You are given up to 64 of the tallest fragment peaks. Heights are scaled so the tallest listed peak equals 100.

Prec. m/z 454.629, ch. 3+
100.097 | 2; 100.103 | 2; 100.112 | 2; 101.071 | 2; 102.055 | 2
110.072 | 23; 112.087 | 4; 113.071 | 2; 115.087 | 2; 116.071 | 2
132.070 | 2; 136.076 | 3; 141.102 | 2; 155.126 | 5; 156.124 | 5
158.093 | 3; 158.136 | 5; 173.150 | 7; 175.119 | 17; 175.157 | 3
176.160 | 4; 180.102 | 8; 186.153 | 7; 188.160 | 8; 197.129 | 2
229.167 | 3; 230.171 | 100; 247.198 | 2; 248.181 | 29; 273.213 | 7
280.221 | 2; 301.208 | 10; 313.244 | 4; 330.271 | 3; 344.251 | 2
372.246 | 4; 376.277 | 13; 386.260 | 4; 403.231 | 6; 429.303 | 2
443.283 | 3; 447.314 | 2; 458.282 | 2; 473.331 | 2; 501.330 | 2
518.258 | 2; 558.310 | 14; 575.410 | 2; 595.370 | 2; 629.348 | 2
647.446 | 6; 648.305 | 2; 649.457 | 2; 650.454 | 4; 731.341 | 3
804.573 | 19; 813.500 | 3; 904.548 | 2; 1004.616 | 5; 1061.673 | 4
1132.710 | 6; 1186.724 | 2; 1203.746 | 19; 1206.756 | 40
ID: [TMT6plex]-AAADAK[TMT6plex]K[TMT6plex]
Confidence: 0.99
Molecular formula: C52[13C]12H111N12[15N]3O16 | Protein: Coiled-coil domain-containing protein 124 (CCDC124, Q96CT7) | Organism: Homo sapiens | Order not fixed by the main ion series: none
What each peak is: 230.17 is intact tag | 804.57 is y3 | 558.31 is b4 | 376.28 is y1 | 301.21 is b1 | 273.21 is a1 | 1061.67 is y6 | 372.25 is b2 | 443.28 is b3 | 629.35 is b5 | 344.25 is a2

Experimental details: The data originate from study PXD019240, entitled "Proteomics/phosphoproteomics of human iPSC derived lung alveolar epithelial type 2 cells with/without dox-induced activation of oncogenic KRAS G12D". Source species: Homo sapiens. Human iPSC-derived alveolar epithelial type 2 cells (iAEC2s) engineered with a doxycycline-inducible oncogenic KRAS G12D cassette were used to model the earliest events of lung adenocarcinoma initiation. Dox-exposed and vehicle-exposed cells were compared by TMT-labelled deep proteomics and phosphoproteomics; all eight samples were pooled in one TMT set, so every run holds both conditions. Recorded for this sample: strain: iPSC line with NKX2-1 GFP and SFTPC tdTomato reporters; material: iPSC-derived alveolar epithelial type 2 cells; genotype: doxycycline-inducible KRAS G12D in AAVS1; extract: whole proteome; tmt mix: doxycycline vs vehicle. The digesting enzyme was trypsin. What were the spectra measured on? Q Exactive HF-X. Note that fragments of known charge are reported as if singly charged.